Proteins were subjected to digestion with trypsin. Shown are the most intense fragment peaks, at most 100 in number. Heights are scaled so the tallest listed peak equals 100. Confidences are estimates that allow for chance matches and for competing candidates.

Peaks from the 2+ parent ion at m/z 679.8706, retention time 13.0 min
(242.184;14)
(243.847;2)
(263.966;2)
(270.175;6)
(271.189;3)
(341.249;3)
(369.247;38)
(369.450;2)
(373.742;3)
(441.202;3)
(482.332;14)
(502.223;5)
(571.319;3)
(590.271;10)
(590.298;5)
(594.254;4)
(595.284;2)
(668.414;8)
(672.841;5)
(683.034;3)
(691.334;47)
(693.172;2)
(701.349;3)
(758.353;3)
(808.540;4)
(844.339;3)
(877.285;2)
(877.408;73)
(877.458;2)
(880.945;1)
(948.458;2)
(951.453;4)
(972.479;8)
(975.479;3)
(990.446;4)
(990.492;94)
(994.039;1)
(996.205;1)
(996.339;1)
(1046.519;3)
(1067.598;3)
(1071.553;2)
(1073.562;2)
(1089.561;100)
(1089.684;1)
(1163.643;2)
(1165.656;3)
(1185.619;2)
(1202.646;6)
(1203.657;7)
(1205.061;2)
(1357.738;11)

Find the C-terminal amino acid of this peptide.
Arginine, symbol R.

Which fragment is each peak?
mz,ion
691.334,y6
877.408,y7 +W
990.492,y8 +L
1089.561,y9 +V
1202.646,y10 +I
270.175,b2 +[Carbamidomethyl]-VI
369.247,b3 +V
482.332,b4 +L
668.414,b5 +W
502.223,y4-NH3
972.479,y8-H2O
1071.553,y9-H2O
1185.619,y10-NH3
242.184,a2
341.249,a3
1203.657,y10 isotope

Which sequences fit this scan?
[Carbamidomethyl]-VIVLWTANTER
Estimated confidence: 85%
Other candidates: nothing close

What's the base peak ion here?
The peak at m/z 1089.561 is the ion y9, which here means the last 9 residues (VLWTANTER), charge 1+.

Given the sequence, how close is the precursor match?
The m/z calculates to 679.8750, so the error is -6.4 ppm.

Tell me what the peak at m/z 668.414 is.
m/z 668.414 = b5; the first 5 residues (VIVLW), charge 1+.

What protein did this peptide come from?
Inositol-3-phosphate synthase 1 (Isyna1, Q9JHU9), residues 223 to 233.